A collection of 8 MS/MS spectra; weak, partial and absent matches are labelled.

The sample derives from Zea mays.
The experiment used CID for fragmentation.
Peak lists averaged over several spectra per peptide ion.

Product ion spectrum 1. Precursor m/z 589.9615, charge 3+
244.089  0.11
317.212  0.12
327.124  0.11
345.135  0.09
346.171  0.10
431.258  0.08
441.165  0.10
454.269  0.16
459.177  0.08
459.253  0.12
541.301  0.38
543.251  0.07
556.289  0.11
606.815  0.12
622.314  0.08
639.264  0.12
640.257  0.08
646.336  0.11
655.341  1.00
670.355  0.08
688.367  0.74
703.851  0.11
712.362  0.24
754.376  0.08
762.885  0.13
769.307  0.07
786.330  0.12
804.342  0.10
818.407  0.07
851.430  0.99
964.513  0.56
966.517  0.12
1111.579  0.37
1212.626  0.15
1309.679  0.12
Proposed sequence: DGATNPTFLYFSHGLK
Probability correct: 99%
Other contenders: -
Modified residues: none; Monoisotopic mass: 1766.8628 Da; Cleavages seen: 11 of 15
What each peak is: 317.212 (y(3) +GLK); 454.269 (y(4) +H); 541.301 (y(5) +S); 688.367 (y(6) +F); 851.430 (y(7) +Y); 964.513 (y(8) +L); 1111.579 (y(9) +F); 556.289 (y(9)++); 1212.626 (y(10) +T); 606.815 (y(10)++); 1309.679 (y(11) +P); 655.341 (y(11)++); 712.362 (y(12)++ +N); 762.885 (y(13)++ +T); 244.089 (b(3) +DGA); 345.135 (b(4) +T); 459.177 (b(5) +N); 804.342 (b(8) +PTF); 670.355 (y(6)-H2O); 646.336 (y(11)-H2O++); 703.851 (y(12)-NH3++); 754.376 (y(13)-NH3++); 818.407 (y(15)-NH3++); 327.124 (b(4)-H2O); 441.165 (b(5)-H2O); 639.264 (b(7)-H2O); 786.330 (b(8)-H2O); 346.171 (int(PTF)); 459.253 (int(PTFL)); 622.314 (int(PTFLY)); 640.257 (b(7)-H2O iso1)

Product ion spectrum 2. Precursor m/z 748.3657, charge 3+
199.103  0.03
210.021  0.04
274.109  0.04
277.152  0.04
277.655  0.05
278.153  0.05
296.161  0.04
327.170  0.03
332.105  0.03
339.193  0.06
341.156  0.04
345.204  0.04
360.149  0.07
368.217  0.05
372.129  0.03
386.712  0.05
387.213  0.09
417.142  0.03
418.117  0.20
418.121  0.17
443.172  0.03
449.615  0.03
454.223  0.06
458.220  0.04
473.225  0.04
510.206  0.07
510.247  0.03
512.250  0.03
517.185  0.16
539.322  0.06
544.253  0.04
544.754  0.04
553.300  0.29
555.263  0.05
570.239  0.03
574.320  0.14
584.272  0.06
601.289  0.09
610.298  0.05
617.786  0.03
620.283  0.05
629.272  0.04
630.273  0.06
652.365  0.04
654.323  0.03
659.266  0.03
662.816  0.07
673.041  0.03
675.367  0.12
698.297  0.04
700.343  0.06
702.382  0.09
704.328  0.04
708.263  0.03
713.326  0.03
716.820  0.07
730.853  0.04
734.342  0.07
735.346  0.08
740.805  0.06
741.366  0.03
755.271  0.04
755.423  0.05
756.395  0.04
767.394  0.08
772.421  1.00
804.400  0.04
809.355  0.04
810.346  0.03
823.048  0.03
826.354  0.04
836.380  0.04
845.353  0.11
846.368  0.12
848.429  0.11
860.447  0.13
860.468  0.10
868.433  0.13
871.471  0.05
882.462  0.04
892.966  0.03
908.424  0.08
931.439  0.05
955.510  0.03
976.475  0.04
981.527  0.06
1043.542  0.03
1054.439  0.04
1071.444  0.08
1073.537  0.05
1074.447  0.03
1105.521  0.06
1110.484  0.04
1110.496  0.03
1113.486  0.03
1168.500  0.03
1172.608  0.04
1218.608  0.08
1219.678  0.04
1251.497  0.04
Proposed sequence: DFPLQDEPEVSDVPTVSNVR
Probability correct: 99%
Other contenders: -
Modified residues: none; Monoisotopic mass: 2242.0754 Da; Cleavages seen: 8 of 19
What each peak is: 574.320 (y(5)); 675.367 (y(6) +T); 772.421 (y(7) +P); 386.712 (y(7)++); 1073.537 (y(10) +SDV); 1172.608 (y(11) +V); 360.149 (b(3) +DFP); 601.289 (b(5) +LQ); 845.353 (b(7) +DE); 1071.444 (b(9) +PE); 698.297 (b(6)-H2O); 339.193 (int(PLQ)); 454.223 (int(PLQD))

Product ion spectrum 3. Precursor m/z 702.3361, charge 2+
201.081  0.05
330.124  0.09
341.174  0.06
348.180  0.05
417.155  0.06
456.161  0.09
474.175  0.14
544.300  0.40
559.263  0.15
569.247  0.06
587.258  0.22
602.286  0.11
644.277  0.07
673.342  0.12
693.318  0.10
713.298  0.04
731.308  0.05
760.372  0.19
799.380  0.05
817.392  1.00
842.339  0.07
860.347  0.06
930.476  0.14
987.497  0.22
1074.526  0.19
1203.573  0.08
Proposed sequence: AEESGIGSEPVNSK
Probability correct: 99%
Other contenders: -
Modified residues: none; Monoisotopic mass: 1402.6576 Da; Cleavages seen: 9 of 13
What each peak is: 348.180 (y(3) +NSK); 544.300 (y(5) +PV); 673.342 (y(6) +E); 760.372 (y(7) +S); 817.392 (y(8) +G); 930.476 (y(9) +I); 987.497 (y(10) +G); 1074.526 (y(11) +S); 1203.573 (y(12) +E); 602.286 (y(12)++); 201.081 (b(2) +AE); 330.124 (b(3) +E); 417.155 (b(4) +S); 474.175 (b(5) +G); 587.258 (b(6) +I); 644.277 (b(7) +G); 731.308 (b(8) +S); 860.347 (b(9) +E); 799.380 (y(8)-H2O); 456.161 (b(5)-H2O); 569.247 (b(6)-H2O); 713.298 (b(8)-H2O); 842.339 (b(9)-H2O); 559.263 (a(6)); 693.318 (precursor-H2O++)

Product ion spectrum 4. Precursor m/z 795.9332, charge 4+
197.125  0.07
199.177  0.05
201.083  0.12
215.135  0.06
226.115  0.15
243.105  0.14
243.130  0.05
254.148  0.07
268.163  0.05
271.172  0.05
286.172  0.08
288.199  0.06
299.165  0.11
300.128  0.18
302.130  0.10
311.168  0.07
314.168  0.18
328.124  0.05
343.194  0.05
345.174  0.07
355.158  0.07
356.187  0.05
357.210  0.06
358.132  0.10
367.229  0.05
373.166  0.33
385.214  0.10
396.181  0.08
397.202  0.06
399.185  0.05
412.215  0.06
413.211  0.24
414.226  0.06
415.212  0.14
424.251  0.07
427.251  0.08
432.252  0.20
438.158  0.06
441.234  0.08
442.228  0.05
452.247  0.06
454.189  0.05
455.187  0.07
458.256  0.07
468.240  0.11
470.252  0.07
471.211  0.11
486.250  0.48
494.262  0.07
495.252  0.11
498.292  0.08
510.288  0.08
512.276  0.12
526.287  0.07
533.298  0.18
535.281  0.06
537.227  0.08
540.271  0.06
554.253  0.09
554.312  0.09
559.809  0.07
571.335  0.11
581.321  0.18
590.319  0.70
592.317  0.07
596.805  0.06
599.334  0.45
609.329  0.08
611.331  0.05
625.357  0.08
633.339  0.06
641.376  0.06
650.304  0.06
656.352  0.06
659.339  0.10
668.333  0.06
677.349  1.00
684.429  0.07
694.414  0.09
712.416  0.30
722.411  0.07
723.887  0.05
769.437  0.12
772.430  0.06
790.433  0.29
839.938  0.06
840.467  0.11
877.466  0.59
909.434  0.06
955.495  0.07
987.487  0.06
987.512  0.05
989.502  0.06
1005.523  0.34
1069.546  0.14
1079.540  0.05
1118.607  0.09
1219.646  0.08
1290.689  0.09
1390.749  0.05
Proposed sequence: ATAELLLGADNPVIN(deam)QGLVATLQSLSGTGSLR
Probability correct: 75%
Other contenders: ATAELLLGADNPVINQ(deam)GLVATLQSLSGTGSLR [20%]
Positional isomers that this scan does not fully resolve.
What each peak is (best match): 288.199 (y(2) +LR); 432.252 (y(4) +GS); 533.298 (y(5) +T); 590.319 (y(6) +G); 677.349 (y(7) +S); 790.433 (y(8) +L); 877.466 (y(9) +S); 1005.523 (y(10) +Q); 1118.607 (y(11) +L); 559.809 (y(11)++); 1219.646 (y(12) +T); 1290.689 (y(13) +A); 373.166 (b(4)); 486.250 (b(5) +L); 599.334 (b(6) +L); 712.416 (b(7) +L); 769.437 (b(8) +G); 840.467 (b(9) +A); 955.495 (b(10) +D); 1069.546 (b(11) +N); 271.172 (y(2)-NH3); 659.339 (y(7)-H2O); 772.430 (y(8)-H2O); 987.512 (y(10)-H2O); 494.262 (y(10)-H2O++); 226.115 (b(3)-H2O); 355.158 (b(4)-H2O); 468.240 (b(5)-H2O); 581.321 (b(6)-H2O); 694.414 (b(7)-H2O); 345.174 (a(4)); 458.256 (a(5)); 571.335 (a(6)); 684.429 (a(7)); 197.125 (int(PV)); 201.083 (int(AE)); 215.135 (int(TL)); 243.130 (int(EL)); 268.163 (int(ATL-H2O)); 286.172 (int(ATL)); 299.165 (int(QGL)); 302.130 (int(TAE)); 311.168 (int(NPV)); 314.168 (int(AEL)); 343.194 (int(TLQ)); 358.132 (int(GADN)); 414.226 (int(ATLQ)); 415.212 (int(TAEL)); 424.251 (int(NPVI)); 427.251 (int(AELL))

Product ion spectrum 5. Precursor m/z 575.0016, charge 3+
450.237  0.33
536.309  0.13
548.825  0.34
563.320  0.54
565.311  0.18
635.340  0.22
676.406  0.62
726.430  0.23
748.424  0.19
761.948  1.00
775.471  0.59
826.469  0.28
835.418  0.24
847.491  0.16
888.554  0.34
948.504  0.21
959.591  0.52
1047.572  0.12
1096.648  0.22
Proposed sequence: AEAELLHAIVLLFQR
Probability correct: 99%
Other contenders: -
Modified residues: none; Monoisotopic mass: 1721.9828 Da; Cleavages seen: 10 of 14
What each peak is: 450.237 (y(3) +FQR); 563.320 (y(4) +L); 676.406 (y(5) +L); 775.471 (y(6) +V); 888.554 (y(7) +I); 959.591 (y(8) +A); 1096.648 (y(9) +H); 548.825 (y(9)++); 726.430 (y(12)++ +ELL); 761.948 (y(13)++ +A); 826.469 (y(14)++ +E); 835.418 (b(8)); 948.504 (b(9) +I); 1047.572 (b(10) +V)

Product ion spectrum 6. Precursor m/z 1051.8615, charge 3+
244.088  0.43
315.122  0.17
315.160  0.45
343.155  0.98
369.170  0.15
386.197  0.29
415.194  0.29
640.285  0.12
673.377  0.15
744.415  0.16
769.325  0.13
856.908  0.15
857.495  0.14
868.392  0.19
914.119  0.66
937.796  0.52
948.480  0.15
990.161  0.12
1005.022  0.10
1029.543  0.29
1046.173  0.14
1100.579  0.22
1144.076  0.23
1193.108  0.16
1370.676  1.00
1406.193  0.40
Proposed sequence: DAGVAPEEVNYINAHATSTLAGDLAEVNAIK
Probability correct: 90%
Other contenders: -
Modified residues: none; Monoisotopic mass: 3152.5626 Da; Cleavages seen: 13 of 30
What each peak is: 673.377 (y(6)); 744.415 (y(7) +A); 857.495 (y(8) +L); 1029.543 (y(10) +GD); 1100.579 (y(11) +A); 948.480 (y(19)++); 1005.022 (y(20)++ +I); 1193.108 (y(23)++ +VNY); 1370.676 (y(26)++ +PEE); 1406.193 (y(27)++ +A); 244.088 (b(3) +DAG); 343.155 (b(4) +V); 640.285 (b(7) +APE); 769.325 (b(8) +E); 868.392 (b(9) +V); 315.160 (a(4)); 1046.173 (precursor-NH3+++)

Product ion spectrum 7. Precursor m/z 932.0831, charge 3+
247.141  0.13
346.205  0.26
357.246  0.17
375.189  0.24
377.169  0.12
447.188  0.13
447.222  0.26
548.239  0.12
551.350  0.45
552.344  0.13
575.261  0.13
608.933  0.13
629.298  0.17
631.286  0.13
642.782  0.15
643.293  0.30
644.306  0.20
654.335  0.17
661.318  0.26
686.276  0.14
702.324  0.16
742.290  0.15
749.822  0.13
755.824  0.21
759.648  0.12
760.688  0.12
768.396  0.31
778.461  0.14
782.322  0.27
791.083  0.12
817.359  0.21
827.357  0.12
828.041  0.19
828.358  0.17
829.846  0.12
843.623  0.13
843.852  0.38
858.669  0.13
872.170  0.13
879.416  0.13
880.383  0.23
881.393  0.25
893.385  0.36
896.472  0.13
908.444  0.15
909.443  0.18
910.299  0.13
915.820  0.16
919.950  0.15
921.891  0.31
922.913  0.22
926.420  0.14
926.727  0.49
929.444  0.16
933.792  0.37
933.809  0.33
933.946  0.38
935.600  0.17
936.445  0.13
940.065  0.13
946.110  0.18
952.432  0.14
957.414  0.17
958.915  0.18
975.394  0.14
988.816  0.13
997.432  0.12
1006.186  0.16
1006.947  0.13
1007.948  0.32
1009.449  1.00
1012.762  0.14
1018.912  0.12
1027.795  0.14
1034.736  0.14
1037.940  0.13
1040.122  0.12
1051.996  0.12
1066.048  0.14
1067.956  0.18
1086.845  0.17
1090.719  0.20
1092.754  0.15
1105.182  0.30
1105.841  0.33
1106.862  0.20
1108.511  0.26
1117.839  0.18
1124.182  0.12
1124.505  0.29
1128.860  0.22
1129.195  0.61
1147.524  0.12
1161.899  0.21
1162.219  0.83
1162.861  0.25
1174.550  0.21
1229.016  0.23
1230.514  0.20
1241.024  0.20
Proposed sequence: DTVMTIWHYHGGC(cam)QVGAVVDDDYR
Probability correct: 90%
Other contenders: -
Modified residues: carbamidomethylation on C13; Monoisotopic mass: 2793.2275 Da; Cleavages seen: 11 of 23
What each peak is: 782.322 (y(6)); 881.393 (y(7) +V); 952.432 (y(8) +A); 1009.449 (y(9) +G); 1108.511 (y(10) +V); 755.824 (y(14)++); 447.188 (b(4)); 548.239 (b(5) +T); 661.318 (b(6) +I); 1147.524 (b(9) +WHY); 642.782 (b(10)++ +H); 843.852 (b(14)++); 893.385 (b(15)++ +V); 921.891 (b(16)++ +G); 957.414 (b(17)++ +A); 1006.947 (b(18)++ +V); 1229.016 (b(22)++); 643.293 (b(6)-H2O); 644.306 (b(6)-H2O iso1)

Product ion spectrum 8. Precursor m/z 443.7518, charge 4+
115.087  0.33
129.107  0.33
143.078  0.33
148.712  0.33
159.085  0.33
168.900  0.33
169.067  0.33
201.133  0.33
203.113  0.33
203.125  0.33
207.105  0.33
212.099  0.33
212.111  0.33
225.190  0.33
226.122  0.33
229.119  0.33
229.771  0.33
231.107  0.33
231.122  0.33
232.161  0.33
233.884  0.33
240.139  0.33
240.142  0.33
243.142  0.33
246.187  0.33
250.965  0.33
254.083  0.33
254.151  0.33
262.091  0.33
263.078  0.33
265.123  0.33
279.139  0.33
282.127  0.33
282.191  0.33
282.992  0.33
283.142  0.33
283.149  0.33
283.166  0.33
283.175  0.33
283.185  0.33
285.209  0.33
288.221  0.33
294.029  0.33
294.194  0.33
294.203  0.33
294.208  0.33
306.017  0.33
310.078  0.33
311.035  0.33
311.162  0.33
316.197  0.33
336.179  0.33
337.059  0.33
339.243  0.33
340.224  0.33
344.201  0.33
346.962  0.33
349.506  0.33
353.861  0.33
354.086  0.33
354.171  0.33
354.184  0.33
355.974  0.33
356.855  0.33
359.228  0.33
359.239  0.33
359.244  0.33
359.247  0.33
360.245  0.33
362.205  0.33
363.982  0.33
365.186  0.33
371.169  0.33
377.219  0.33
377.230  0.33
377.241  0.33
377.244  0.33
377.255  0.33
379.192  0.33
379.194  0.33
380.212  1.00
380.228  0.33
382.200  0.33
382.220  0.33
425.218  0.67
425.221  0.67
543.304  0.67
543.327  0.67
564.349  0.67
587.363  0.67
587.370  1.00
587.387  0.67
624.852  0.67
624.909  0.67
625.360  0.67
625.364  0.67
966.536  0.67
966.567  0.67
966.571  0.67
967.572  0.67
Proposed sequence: AAPNAVPGKPLAYYALR
Probability correct: 90%
Other contenders: -
Modified residues: none; Monoisotopic mass: 1770.9781 Da; Cleavages seen: 7 of 16
What each peak is: 359.239 (y(3) +ALR); 966.536 (y(8)); 624.852 (y(11)++ +PGK); 143.078 (b(2) +AA); 240.139 (b(3) +P); 354.171 (b(4) +N); 425.218 (b(5) +A); 336.179 (b(4)-H2O); 115.087 (a(2)); 625.360 (y(11)++ iso1); 625.364 (y(11)++ iso1)